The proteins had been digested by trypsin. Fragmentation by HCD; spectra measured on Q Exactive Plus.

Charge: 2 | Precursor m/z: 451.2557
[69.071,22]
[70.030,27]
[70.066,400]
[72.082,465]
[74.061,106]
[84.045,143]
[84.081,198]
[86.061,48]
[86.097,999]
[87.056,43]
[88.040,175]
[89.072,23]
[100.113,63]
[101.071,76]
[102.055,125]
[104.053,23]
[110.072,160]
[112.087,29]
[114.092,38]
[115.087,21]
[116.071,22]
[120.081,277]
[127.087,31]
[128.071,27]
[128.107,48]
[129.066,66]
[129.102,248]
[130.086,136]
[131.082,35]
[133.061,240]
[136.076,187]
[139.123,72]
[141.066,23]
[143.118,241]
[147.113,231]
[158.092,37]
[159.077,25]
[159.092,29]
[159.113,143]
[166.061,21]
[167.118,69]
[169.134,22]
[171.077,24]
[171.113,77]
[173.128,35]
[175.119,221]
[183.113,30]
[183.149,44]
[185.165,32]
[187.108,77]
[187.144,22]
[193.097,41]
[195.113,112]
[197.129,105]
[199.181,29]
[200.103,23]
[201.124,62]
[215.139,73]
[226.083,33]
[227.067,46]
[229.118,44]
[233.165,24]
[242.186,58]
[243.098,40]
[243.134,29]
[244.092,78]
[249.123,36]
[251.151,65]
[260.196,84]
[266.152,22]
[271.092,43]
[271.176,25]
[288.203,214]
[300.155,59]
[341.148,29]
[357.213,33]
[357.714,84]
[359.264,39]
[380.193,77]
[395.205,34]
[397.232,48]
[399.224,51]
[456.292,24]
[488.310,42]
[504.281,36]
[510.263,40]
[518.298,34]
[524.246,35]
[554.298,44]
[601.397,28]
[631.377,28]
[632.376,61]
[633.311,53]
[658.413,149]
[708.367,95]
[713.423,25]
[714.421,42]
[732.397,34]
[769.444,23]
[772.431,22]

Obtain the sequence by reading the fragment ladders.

The neutral mass is 900.497 Da for the 2+ precursor at m/z 451.2557.

y ions, from the C-terminus, starting at water plus a proton (19.018):
y1 147.113: +128.095 = K
y2 260.196: +113.083 = L/I
y3 359.264: +99.068 = V
y4 488.310: +129.046 = E
y5 601.397: +113.087 = L/I
y6 658.413: +57.016 = G
MH+ - last y ion: 243.09 = a gap (could be D + Q, or E + N, or G + W, in either order)

These singly charged ions give only part of the sequence: [243.09]GLEVLK. L stands for leucine or isoleucine, which have the same mass.

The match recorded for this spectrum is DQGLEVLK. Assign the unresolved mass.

243.09: DQ, 243.086 by calculation
Its calculated mass is 900.492 Da, and the precursor gives 900.497.

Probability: 99%
Annotated peaks: 72.082 [imm(V)], 84.045 [imm(E-H2O)], 84.081 [imm(K-NH3)], 86.097 [imm(L/I)], 88.040 [a1], 101.071 [imm(Q)], 102.055 [imm(E)], 129.102 [y1-H2O], 130.086 [y1-NH3], 147.113 [y1], 226.083 [b2-H2O], 227.067 [b2-NH3], 242.186 [y2-H2O], 244.092 [b2], 260.196 [y2], 300.155 [int(GLE)], 359.264 [y3], 399.224 [int(GLEV)], 488.310 [y4], 601.397 [y5], 658.413 [y6], 769.444 [y7-NH3]